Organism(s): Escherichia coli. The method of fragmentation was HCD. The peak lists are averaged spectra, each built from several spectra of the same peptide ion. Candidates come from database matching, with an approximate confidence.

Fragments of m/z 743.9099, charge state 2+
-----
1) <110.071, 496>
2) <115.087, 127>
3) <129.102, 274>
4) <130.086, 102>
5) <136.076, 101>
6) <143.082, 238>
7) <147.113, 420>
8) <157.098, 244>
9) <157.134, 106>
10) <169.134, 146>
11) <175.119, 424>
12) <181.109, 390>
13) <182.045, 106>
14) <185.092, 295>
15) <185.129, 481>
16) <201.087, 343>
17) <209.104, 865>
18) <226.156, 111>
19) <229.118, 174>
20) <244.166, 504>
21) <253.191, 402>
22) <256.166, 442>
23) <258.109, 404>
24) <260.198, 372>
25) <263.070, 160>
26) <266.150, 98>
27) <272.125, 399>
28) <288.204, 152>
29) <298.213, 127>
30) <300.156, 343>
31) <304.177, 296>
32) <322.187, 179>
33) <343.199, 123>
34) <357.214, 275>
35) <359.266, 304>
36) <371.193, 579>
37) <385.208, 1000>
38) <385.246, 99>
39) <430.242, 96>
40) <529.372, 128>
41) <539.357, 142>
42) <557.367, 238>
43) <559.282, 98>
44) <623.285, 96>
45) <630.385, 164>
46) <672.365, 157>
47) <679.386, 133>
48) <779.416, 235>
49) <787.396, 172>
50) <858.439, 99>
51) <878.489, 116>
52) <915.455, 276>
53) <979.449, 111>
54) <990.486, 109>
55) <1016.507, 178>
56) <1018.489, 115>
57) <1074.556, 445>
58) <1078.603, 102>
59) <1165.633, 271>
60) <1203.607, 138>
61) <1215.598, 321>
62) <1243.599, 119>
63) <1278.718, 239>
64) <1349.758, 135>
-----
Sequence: HAISTVVPSRPVSH
Reliability: 90%
Mods: none; Formula: C65H107N21O19; Matched intensity: 21%; Protein match: RNA-binding protein Hfq (hfq, P0A6X3); Location: 57-70; Order not shown by the fragments: T5-V6, P8-H14
Peak identities: 110.071: imm H | 181.109: a2 | 209.104: b2 | 304.177: b3-H2O | 322.187: b3 | 779.416: y7 | 878.489: y8 | 1078.603: y10 | 1165.633: y11 | 1278.718: y12 | 1349.758: y13